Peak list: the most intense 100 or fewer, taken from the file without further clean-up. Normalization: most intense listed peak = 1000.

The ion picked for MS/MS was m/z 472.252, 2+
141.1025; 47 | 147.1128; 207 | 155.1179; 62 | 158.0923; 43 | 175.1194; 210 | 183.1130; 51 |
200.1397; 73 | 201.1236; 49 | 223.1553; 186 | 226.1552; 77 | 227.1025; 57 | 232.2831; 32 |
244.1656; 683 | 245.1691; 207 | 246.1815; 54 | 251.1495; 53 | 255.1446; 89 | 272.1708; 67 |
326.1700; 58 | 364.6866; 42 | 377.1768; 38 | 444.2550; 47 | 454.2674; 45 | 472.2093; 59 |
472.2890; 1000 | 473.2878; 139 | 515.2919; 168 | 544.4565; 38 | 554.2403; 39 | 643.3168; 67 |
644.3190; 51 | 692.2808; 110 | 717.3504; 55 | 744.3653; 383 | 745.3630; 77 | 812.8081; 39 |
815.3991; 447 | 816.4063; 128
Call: KAGGDATAPR (firm)
Modifications: none
Elemental formula: C38H66N14O14
Bonds covered: 6 of 9
Observed mass: 942.489 Da
Residues the ladder does not order: G3-D5, T7-A8
Peaks accounted for: 815.3991 [y9], 744.3653 [y8], 175.1194 [y1], 515.2919 [y5], 816.4063 [y9 13C], 255.1446 [y2-NH3], 745.3630 [y8 13C], 200.1397 [b2], 272.1708 [y2], 183.1130 [b2-NH3], 444.2550 [y4], 158.0923 [y1-NH3]

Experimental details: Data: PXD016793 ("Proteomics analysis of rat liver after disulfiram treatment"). The sample was sourced from Rattus norvegicus. Recorded for this sample: strain: Sprague-Dawley; material: liver; treatment: disulfiram; dose: 100 mg/kg body weight; medium: standard diet; time: 12 weeks. Enzyme used for proteolysis: trypsin. How were the spectra acquired? On Q Exactive, using HCD.